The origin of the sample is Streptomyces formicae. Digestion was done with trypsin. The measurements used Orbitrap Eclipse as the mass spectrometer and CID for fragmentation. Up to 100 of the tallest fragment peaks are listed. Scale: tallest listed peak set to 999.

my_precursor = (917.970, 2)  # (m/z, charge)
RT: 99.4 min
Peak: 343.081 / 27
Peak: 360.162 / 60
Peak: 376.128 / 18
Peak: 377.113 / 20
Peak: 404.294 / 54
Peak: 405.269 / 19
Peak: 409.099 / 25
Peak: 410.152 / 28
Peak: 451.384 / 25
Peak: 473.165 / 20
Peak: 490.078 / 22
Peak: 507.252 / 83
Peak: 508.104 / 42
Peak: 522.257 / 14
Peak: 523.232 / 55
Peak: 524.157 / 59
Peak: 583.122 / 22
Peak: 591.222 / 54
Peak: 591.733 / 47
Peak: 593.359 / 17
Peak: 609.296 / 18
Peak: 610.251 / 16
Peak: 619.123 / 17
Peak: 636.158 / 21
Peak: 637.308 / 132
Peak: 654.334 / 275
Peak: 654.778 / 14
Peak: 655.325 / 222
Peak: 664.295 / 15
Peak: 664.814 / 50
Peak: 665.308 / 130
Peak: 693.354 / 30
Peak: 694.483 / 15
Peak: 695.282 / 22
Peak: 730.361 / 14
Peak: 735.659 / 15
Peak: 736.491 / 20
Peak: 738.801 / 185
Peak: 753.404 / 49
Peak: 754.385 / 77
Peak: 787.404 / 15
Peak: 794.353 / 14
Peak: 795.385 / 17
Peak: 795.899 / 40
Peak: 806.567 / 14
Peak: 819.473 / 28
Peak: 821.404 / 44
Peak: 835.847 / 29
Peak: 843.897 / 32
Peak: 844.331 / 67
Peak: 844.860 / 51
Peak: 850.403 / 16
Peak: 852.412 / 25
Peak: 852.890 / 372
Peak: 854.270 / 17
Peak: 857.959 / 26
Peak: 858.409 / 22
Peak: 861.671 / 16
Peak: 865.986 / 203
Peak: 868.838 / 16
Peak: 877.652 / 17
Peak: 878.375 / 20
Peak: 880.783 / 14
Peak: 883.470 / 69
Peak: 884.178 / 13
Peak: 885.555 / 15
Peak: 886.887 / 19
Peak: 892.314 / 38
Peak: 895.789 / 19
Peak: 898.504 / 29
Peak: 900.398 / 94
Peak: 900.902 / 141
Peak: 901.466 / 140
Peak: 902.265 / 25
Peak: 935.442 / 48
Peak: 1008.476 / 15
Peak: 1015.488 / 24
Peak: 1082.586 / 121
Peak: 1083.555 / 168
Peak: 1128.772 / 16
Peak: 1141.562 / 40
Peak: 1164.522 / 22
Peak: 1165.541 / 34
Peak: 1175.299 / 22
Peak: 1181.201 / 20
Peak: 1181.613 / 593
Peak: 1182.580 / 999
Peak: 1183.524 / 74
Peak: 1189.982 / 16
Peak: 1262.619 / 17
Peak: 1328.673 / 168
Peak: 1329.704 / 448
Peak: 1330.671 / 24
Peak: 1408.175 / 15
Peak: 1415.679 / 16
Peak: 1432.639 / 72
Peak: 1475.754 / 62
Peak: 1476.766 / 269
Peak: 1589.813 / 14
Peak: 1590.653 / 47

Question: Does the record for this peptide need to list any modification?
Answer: Yes, the following: a TMTpro tag on the N-terminus.

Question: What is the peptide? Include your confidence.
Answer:
- (tmtpro)-VSSDQNFVFFNNL - 99%

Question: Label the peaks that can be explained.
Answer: 507.252 y4, 654.334 y5, 753.404 y6, 404.294 b1, 693.354 b4, 821.404 b5, 935.442 b6, 1082.586 b7, 1181.613 b8, 1328.673 b9, 1475.754 b10, 1589.813 b11, 637.308 y5-NH3, 883.470 y7-NH3, 523.232 internal-FFNN